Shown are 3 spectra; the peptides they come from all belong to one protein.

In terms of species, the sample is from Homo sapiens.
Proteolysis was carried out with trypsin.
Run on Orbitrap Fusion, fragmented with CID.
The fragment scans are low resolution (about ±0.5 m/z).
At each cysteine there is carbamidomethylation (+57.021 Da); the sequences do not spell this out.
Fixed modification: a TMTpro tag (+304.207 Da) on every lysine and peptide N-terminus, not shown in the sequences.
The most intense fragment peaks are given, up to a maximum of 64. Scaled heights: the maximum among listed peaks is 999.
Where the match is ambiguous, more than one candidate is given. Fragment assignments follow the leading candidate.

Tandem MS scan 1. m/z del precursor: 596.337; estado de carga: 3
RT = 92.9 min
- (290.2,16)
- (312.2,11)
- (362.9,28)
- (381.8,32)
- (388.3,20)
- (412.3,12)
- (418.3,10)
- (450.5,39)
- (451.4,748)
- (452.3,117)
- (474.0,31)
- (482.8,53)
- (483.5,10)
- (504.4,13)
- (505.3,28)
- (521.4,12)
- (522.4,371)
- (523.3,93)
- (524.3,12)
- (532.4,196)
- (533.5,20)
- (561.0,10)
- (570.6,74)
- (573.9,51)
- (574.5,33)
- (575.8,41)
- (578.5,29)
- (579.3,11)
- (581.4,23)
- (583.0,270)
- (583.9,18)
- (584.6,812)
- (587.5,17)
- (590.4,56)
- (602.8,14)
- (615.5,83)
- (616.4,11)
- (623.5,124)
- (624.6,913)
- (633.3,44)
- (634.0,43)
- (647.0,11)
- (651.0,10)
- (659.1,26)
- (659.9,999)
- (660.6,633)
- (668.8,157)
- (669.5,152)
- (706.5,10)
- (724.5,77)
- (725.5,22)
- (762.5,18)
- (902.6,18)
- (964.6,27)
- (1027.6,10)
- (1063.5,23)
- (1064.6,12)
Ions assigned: 362.9 (y4^2+), 451.4 (y1), 452.3 (y1 M+1), 474.0 (b6-H2O^2+), 482.8 (b6^2+), 505.3 (y2-NH3), 522.4 (y2), 523.3 (y2 M+1), 532.4 (b7^2+), 573.9 (b8-H2O^2+), 575.8 (y8-H2O^2+), 583.0 (b8^2+), 584.6 (y8^2+), 590.4 (parent-H2O^3+), 623.5 (y3), 624.6 (b9-H2O^2+), 659.9 (b10-H2O^2+), 668.8 (b10^2+), 724.5 (y4), 725.5 (y4 M+1), 964.6 (b6), 1063.5 (b7), 1064.6 (b7 M+1)
Leading candidate: SNLDTEVTTAK
Conf.: 0.99

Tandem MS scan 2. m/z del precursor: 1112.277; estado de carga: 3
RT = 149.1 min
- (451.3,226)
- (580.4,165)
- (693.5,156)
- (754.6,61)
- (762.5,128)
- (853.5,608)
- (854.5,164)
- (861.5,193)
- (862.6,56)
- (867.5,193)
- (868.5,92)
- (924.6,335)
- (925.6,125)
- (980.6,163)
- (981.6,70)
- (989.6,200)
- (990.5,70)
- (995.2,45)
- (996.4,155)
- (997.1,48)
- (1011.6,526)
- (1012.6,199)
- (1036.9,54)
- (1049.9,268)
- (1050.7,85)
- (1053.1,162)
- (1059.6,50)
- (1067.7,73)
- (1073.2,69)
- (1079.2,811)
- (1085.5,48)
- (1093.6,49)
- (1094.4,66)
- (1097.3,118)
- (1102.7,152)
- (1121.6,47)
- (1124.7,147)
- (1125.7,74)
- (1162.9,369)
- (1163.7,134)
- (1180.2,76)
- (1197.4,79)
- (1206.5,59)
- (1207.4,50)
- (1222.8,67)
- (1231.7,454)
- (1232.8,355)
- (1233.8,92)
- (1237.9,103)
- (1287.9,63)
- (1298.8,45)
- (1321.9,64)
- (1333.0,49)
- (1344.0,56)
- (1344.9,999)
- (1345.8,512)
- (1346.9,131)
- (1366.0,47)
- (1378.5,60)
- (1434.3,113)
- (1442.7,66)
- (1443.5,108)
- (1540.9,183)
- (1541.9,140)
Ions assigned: 451.3 (y1), 580.4 (y2), 693.5 (y3), 762.5 (b4), 853.5 (y4), 854.5 (y4 M+1), 861.5 (b5), 862.6 (b5 M+1), 924.6 (y5), 925.6 (y5 M+1), 989.6 (b6), 990.5 (b6 M+1), 996.4 (y15^2+), 1011.6 (y6), 1012.6 (y6 M+1), 1049.9 (b16^2+), 1097.3 (b17-H2O^2+), 1102.7 (b7), 1124.7 (y7), 1125.7 (y7 M+1), 1162.9 (b18^2+), 1197.4 (b19-H2O^2+), 1206.5 (b19^2+), 1231.7 (b8), 1232.8 (b8 M+1), 1237.9 (y8 or y19^2+), 1321.9 (b21^2+), 1344.9 (b9), 1345.8 (b9 M+1), 1366.0 (y9), 1378.5 (b22^2+), 1540.9 (b11), 1541.9 (b11 M+1)
Leading candidate: QDDVVQLELPVTEAQQLLSACLEK
Conf.: 0.99

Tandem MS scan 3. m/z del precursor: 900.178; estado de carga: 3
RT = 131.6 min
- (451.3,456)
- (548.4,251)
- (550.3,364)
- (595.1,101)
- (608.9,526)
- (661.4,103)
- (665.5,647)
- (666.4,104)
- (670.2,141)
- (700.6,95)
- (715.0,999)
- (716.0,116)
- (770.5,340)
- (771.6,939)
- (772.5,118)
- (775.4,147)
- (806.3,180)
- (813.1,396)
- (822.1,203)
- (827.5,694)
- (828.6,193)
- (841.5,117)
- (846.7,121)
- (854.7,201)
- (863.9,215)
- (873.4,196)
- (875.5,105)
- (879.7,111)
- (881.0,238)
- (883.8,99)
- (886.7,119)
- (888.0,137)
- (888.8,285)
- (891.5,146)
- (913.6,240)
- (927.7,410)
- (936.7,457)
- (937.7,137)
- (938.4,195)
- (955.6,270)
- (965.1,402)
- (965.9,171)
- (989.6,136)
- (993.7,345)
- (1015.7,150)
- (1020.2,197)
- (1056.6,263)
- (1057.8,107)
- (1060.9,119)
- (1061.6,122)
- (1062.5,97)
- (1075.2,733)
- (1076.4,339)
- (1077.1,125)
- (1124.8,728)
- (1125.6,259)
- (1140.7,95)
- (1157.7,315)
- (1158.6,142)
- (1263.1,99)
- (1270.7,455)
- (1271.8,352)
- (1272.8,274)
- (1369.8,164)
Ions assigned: 451.3 (y1), 550.3 (y2), 608.9 (b9^2+), 665.5 (b10^2+), 715.0 (b11^2+), 770.5 (y4), 771.6 (b12^2+), 813.1 (b13-H2O^2+), 822.1 (b13^2+), 827.5 (y5), 828.6 (y5 M+1), 886.7 (y14-H2O^2+), 891.5 (b6-H2O), 927.7 (b15-H2O^2+), 936.7 (b15^2+), 955.6 (y6), 965.1 (b16^2+), 989.6 (y16^2+), 993.7 (b17^2+), 1056.6 (y7), 1061.6 (b8-H2O), 1062.5 (b8-H2O M+1), 1075.2 (b18^2+), 1124.8 (b19^2+), 1157.7 (y8), 1158.6 (y8 M+1), 1270.7 (y9), 1271.8 (y9 M+1), 1369.8 (y10)
Leading candidate: TSDISTLGHLVITTQGGYVK
Conf.: 0.99

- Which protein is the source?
  Dual E2 ubiquitin-conjugating enzyme/E3 ubiquitin-protein ligase BIRC6 (BIRC6, Q9NR09).